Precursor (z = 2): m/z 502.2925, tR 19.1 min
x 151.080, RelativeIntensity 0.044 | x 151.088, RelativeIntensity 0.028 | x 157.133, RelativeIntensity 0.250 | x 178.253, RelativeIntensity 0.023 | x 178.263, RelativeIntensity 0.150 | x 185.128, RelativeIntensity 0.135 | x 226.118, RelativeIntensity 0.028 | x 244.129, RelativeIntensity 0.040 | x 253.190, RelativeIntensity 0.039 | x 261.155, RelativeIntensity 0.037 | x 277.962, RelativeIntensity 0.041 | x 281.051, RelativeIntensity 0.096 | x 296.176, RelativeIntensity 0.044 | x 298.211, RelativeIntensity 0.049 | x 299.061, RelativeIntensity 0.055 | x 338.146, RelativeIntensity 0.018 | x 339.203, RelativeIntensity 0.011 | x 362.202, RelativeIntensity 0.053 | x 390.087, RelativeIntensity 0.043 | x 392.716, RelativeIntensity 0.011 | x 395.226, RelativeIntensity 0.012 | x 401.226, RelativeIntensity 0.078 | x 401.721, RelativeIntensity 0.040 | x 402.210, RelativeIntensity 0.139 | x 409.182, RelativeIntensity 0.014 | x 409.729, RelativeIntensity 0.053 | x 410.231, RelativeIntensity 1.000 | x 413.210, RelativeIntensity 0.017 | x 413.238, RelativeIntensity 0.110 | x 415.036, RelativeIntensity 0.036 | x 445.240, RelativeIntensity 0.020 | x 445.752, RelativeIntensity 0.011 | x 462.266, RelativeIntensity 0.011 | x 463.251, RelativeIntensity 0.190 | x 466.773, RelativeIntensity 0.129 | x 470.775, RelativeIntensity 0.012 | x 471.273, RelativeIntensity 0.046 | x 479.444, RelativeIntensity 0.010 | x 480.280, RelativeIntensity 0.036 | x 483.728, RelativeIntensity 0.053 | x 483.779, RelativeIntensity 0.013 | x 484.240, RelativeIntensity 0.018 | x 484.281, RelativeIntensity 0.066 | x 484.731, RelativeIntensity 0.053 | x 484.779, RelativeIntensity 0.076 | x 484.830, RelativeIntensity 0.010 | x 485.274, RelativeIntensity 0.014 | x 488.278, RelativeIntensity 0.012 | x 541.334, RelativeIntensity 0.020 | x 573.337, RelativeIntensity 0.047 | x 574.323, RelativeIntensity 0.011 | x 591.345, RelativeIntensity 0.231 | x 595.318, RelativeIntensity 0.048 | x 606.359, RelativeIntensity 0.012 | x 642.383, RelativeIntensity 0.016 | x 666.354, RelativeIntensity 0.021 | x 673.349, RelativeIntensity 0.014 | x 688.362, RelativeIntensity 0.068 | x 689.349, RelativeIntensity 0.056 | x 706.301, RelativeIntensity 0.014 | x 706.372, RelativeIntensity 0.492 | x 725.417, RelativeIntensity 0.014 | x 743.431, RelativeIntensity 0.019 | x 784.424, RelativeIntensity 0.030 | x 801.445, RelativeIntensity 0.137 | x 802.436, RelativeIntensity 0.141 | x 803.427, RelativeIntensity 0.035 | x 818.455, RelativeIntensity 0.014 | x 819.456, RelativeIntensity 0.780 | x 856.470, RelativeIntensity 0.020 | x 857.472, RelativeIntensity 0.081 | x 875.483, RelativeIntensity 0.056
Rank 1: AILDKTTNK [very high, 99%]
PTMs: none
Calculated mass: 1002.5710 Da
Intensity explained: 73%
Bonds covered: 8 of 8
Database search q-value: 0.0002
Order not shown by the fragments: none
Annotation:
| m/z | ion |
|---|---|
| 157.133 | a2 |
| 185.128 | b2 |
| 244.129 | y2-NH3 |
| 261.155 | y2 |
| 296.176 | y5++ |
| 298.211 | b3 |
| 362.202 | y3 |
| 395.226 | b4-H2O |
| 401.226 | y7-H2O++ |
| 401.721 | y7-NH3++ |
| 410.231 | y7++ |
| 413.238 | b4 |
| 445.240 | y4-H2O |
| 463.251 | y4 |
| 466.773 | y8++ |
| 541.334 | b5 |
| 573.337 | y5-H2O |
| 574.323 | y5-NH3 |
| 591.345 | y5 |
| 642.383 | b6 |
| 688.362 | y6-H2O |
| 689.349 | y6-NH3 |
| 706.372 | y6 |
| 725.417 | b7-H2O |
| 743.431 | b7 |
| 801.445 | y7-H2O |
| 802.436 | y7-NH3 |
| 819.456 | y7 |
| 857.472 | b8 |
Probably co-isolated: AEHAGVRTY, 2+, precursor 502.25. Ions: b3 338.146, b4 409.182, y5 595.318, y6 666.354

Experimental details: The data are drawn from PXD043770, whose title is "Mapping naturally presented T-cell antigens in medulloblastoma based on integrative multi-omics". Organism: Homo sapiens. Recorded for this sample: material: brain tumor tissue; clinical group: medulloblastoma; extract: HLA class I immunoprecipitation (W6/32). Protease digestion: not performed. Which instrument and fragmentation? Orbitrap Fusion Lumos and CID.